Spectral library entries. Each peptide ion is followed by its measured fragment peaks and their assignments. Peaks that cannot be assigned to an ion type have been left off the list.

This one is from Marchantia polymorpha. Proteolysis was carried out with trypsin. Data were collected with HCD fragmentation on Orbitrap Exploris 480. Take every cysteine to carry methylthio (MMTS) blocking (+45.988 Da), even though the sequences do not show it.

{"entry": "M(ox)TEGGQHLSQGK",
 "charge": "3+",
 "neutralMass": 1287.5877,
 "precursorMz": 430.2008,
 "mz": [456.237, 419.226, 129.102, 511.753, 532.308, 204.134, 669.363, 520.759, 335.187, 427.728, 130.086, 911.470, 147.113, 185.092, 186.087, 315.166, 186.123, 390.701, 243.108, 390.214, 249.088, 221.094, 447.232, 380.167],
 "intensity": [100, 80, 79, 69, 64, 62, 55, 43, 39, 38, 31, 27, 25, 23, 22, 20, 18, 16, 16, 16, 16, 15, 15, 15],
 "assignment": ["y9^2", "y4", "y1-H2O", "y10-H2O^2", "y5", "y2", "y6", "y10^2", "y6^2", "y8^2", "y1-NH3", "y9", "y1", "b2-CH4SO", "internal-GQ", "y3-NH3", "y2-H2O", "y7-NH3^2", "internal-GGQ", "y7-H2O^2", "b2", "a2", "y9-H2O^2", "internal-GGQH"]}
Probability: 99%

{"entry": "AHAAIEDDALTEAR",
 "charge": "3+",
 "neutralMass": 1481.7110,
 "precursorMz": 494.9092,
 "mz": [476.245, 246.156, 351.177, 209.103, 823.356, 464.260, 280.140, 175.119, 375.198, 894.394, 593.303, 660.366, 571.320, 708.330, 158.092, 436.266, 229.129, 231.061, 642.356, 227.066, 181.108, 231.097, 203.102, 775.390, 805.340, 286.163, 245.076, 876.387, 458.233, 321.681, 459.219, 757.381, 360.103, 342.092, 357.187, 866.396, 872.407],
 "intensity": [100, 46, 42, 36, 36, 33, 31, 27, 22, 19, 15, 14, 14, 11, 9, 8, 8, 8, 7, 7, 6, 5, 5, 5, 4, 4, 4, 4, 4, 4, 3, 3, 3, 3, 3, 3, 3],
 "assignment": ["y4", "y2", "b4", "b2", "b8", "b5", "b3", "y1", "y3", "b9", "b6", "y6", "y5-H2O", "b7", "y1-NH3", "a5", "y2-NH3", "internal-DD", "y6-H2O", "internal-ED-H2O", "a2", "internal-TE", "internal-TE-CO", "y7", "b8-H2O", "y5-H2O^2", "internal-ED", "b9-H2O", "y4-H2O", "y6-H2O^2", "y4-NH3", "y7-H2O", "internal-EDD", "internal-EDD-H2O", "y3-H2O", "a9", "y8-H2O"]}
Probability: 99%

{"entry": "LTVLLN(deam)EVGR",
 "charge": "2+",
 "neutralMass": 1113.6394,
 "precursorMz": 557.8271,
 "mz": [688.362, 575.278, 801.446, 296.196, 460.251, 900.515, 197.128, 215.139, 187.144, 175.119, 331.209, 173.129, 185.165, 314.208, 201.123, 1001.564, 213.160, 245.077, 427.292, 442.238, 232.140, 399.295, 670.351, 183.113],
 "intensity": [100, 94, 73, 62, 53, 47, 46, 43, 39, 31, 19, 16, 15, 14, 14, 14, 13, 7, 6, 6, 6, 6, 6, 5],
 "assignment": ["y6", "y5", "y7", "b3-H2O", "y4", "y8", "b2-H2O", "b2", "a2", "y1", "y3", "internal-TV-CO", "internal-VL-CO", "b3", "internal-TV", "y9", "internal-VL", "internal-N(deam)E", "b4", "y4-H2O", "y2", "a4", "y6-H2O", "internal-TV-H2O"]}
Probability: 99%

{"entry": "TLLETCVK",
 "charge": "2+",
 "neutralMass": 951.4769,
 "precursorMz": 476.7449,
 "mz": [187.144, 738.351, 215.139, 625.267, 496.226, 147.113, 129.102, 243.133, 395.177, 130.086, 246.181, 344.180, 251.052, 199.180, 607.255, 493.178, 380.093, 326.170, 362.083, 851.434, 720.341, 350.119, 227.175, 197.128, 479.164],
 "intensity": [100, 37, 20, 13, 12, 10, 7, 7, 7, 6, 5, 5, 4, 4, 3, 3, 3, 2, 2, 2, 2, 2, 2, 1, 1],
 "assignment": ["a2", "y6", "b2", "y5", "y4", "y1", "y1-H2O", "internal-LE", "y3", "y1-NH3", "y2", "internal-LET", "internal-TC", "internal-LL-CO", "y5-H2O", "internal-LETC", "internal-ETC", "internal-LET-H2O", "internal-ETC-H2O", "y7", "y6-H2O", "internal-TCV", "internal-LL", "b2-H2O", "internal-ETCV"]}
Probability: 99%

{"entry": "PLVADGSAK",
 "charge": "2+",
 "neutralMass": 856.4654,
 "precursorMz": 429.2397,
 "mz": [183.149, 647.334, 211.144, 548.265, 760.417, 362.203, 147.113, 129.102, 130.086, 218.150, 477.232, 344.192, 310.211],
 "intensity": [100, 68, 42, 39, 35, 27, 26, 22, 16, 14, 12, 8, 8],
 "assignment": ["a2", "y7", "b2", "y6", "y8", "y4", "y1", "y1-H2O", "y1-NH3", "y2", "y5", "y4-H2O", "b3"]}
Probability: 99%